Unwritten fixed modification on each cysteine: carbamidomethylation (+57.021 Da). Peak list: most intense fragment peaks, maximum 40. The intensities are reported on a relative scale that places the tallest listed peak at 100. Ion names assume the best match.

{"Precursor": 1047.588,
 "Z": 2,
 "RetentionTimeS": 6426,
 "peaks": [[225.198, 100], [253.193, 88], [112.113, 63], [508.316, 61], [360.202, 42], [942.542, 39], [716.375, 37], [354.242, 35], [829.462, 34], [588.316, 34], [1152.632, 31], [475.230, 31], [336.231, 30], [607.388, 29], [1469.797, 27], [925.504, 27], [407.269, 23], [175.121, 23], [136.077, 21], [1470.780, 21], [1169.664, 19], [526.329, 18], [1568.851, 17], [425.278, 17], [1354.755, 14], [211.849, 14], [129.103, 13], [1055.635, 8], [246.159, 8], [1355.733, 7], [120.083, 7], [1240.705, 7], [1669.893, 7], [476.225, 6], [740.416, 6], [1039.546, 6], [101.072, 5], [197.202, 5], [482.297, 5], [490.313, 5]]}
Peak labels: 175.12 y1; 246.16 y2; 360.20 y3; 475.23 y4; 588.32 y5; 716.38 y6; 829.46 y7; 942.54 y8; 1055.64 y9; 1169.66 y10; 1240.71 y11; 1354.76 y12; 1469.80 y13; 1568.85 y14; 1669.89 y15; 253.19 b2; 354.24 b3; 425.28 b4; 526.33 b5; 740.42 b7; 925.50 b9; 1039.55 b10; 1152.63 b11; 336.23 b3-H2O; 407.27 b4-H2O; 508.32 b5-H2O; 607.39 b6-H2O; 112.11 a1; 225.20 a2; 101.07 imm Q
Assignment: (+26)-ILTATVDNANILLQIDNAR (90%)
PTMs: an acetaldehyde adduct on the N-terminus; Share of listed intensity explained: 89%; Bond coverage: 17 of 18

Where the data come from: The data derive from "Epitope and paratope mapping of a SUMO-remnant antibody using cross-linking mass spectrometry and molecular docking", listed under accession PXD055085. The biological material was derived from Oryctolagus sp. 'Rabbit_OD'. Conditions of this sample: material: purified SUMO-remnant antibody; treatment: cross-linked with NQTGG peptide (DSS). The proteins underwent trypsin digestion.